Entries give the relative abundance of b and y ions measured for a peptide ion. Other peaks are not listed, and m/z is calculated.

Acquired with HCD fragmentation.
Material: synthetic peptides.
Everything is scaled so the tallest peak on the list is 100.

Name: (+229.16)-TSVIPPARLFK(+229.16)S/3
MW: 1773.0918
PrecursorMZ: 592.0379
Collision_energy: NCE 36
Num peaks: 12
331.218 9 b1
418.250 18 b2
463.308 18 y2
517.318 73 b3
526.327 18 b8^2+
572.856 36 y8^2+
610.376 18 y3
629.398 18 y9^2+
630.402 100 b4
722.448 27 y11^2+
723.460 27 y4
1144.704 36 y8

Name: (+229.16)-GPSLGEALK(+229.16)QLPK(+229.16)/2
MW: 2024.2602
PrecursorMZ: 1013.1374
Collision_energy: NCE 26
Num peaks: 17
287.192 8 b1
376.276 15 y1
473.328 100 y2
584.361 13 b4
586.413 16 y3
628.429 5 y7^2+
714.471 12 y4
720.435 7 b10^2+
770.425 13 b6
776.977 44 b11^2+
870.045 19 y12^2+
1071.729 7 y5
1255.850 10 y7
1311.804 14 b9
1439.862 15 b10
1441.914 8 y9
1552.946 52 b11

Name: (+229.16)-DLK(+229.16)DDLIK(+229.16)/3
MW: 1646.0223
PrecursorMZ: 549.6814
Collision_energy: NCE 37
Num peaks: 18
345.197 17 b1
376.276 26 y1
408.273 6 b3^2+
458.281 3 b2
465.787 39 b4^2+
489.360 13 y2
523.300 100 b5^2+
579.842 19 b6^2+
595.381 8 y6^2+
602.444 40 y3
636.384 13 b7^2+
651.924 24 y7^2+
717.471 21 y4
832.498 7 y5
930.566 2 b4
1045.593 4 b5
1158.677 3 b6
1271.761 2 b7

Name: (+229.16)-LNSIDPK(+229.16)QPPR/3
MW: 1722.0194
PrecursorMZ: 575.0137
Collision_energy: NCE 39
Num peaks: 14
175.119 3 y1
272.172 1 y2
343.254 4 b1
369.224 5 y3
457.297 3 b2
476.301 100 y6^2+
497.283 1 y4
544.329 7 b3
613.879 4 b7^2+
657.413 3 b4
677.908 6 b8^2+
690.893 3 y10^2+
772.440 30 b5
951.594 2 y6

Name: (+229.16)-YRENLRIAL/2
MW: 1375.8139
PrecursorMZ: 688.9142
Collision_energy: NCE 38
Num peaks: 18
132.102 17 y1
203.139 27 y2
316.223 2 y3
393.234 17 b1
396.714 8 b4^2+
453.256 7 b5^2+
472.324 12 y4
492.801 8 y8^2+
531.306 100 b6^2+
549.335 15 b2
585.408 10 y5
587.848 19 b7^2+
623.367 36 b8^2+
678.377 15 b3
699.451 25 y6
792.420 8 b4
828.494 20 y7
905.504 12 b5

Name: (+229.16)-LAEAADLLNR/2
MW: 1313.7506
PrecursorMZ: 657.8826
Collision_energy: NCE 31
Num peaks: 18
175.119 24 y1
289.162 3 y2
343.254 30 b1
402.246 3 y3
414.291 13 b2
515.330 100 y4
543.334 21 b3
614.371 11 b4
630.357 4 y5
685.408 8 b5
701.394 6 y6
772.431 16 y7
800.435 92 b6
901.474 11 y8
913.519 21 b7
972.511 29 y9
1026.603 12 b8
1140.646 9 b9

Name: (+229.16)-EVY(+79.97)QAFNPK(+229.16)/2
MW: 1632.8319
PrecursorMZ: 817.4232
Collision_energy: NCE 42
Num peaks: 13
359.213 67 b1
376.276 34 y1
458.281 36 b2
473.328 100 y2
587.371 14 y3
701.311 19 b3
734.440 8 y4
805.477 7 y5
829.369 24 b4
900.407 20 b5
933.536 2 y6
1047.475 6 b6
1161.518 7 b7

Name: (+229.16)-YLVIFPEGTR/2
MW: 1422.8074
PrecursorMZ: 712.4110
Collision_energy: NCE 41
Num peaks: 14
175.119 63 y1
280.145 4 y5^2+
333.188 88 y3
393.234 80 b1
506.318 92 b2
559.283 37 y5
605.386 100 b3
706.352 35 y6
718.470 61 b4
819.436 23 y7
865.539 14 b5
918.504 26 y8
1031.588 16 y9
1249.703 16 b9

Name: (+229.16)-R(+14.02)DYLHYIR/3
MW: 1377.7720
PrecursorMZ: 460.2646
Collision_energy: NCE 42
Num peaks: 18
175.119 100 y1
200.647 14 b1^2+
258.161 96 b2^2+
288.203 28 y2
294.666 31 y4^2+
339.692 21 b3^2+
396.234 12 b4^2+
400.287 7 b1
451.266 98 y3
464.764 47 b5^2+
515.314 12 b2
546.295 5 b6^2+
588.325 52 y4
678.377 14 b3
701.409 8 y5
791.461 27 b4
928.520 4 b5
979.500 4 y7

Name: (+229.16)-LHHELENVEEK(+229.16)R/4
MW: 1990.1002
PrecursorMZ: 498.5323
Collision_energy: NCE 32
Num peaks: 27
175.119 9 y1
240.660 3 b2^2+
266.692 21 y2^2+
309.190 28 b3^2+
331.213 7 y3^2+
343.254 20 b1
373.711 45 b4^2+
395.735 2 y4^2+
430.253 9 b5^2+
445.269 3 y5^2+
480.313 85 b2
494.774 9 b6^2+
502.290 18 y6^2+
504.605 76 y10^3+
532.377 1 y2
550.292 4 y11^3+
551.796 12 b7^2+
566.812 34 y7^2+
601.330 6 b8^2+
606.337 6 b11^3+
617.372 6 b3
623.354 100 y8^2+
665.851 3 b9^2+
687.875 89 y9^2+
730.373 2 b10^2+
746.415 2 b4
756.404 8 y10^2+

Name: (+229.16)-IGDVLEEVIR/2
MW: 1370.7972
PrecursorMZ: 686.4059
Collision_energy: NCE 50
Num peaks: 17
175.119 72 y1
288.203 13 y2
343.254 15 b1
387.271 18 y3
400.276 7 b2
429.258 3 y7^2+
515.303 100 b3
516.314 29 y4
614.371 47 b4
645.357 2 y5
727.455 23 b5
758.441 2 y6
856.498 17 b6
857.509 17 y7
972.536 1 y8
985.540 5 b7
1029.557 2 y9

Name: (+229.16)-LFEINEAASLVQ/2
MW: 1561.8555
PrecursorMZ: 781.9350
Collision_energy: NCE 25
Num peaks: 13
147.076 79 y1
246.145 100 y2
343.254 3 b1
359.229 11 y3
619.365 11 b3
732.449 26 b4
846.492 18 b5
975.535 39 b6
1046.572 26 b7
1117.609 42 b8
1204.641 39 b9
1317.725 34 b10
1416.794 34 b11

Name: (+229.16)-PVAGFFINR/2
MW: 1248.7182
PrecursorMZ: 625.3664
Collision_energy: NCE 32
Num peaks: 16
175.119 48 y1
289.162 6 y2
327.223 3 b1
402.246 3 y3
426.291 36 b2
497.328 25 b3
549.314 6 y4
554.350 22 b4
696.383 5 y5
701.418 71 b5
753.404 36 y6
824.441 51 y7
848.487 100 b6
923.510 27 y8
961.571 40 b7
1075.614 47 b8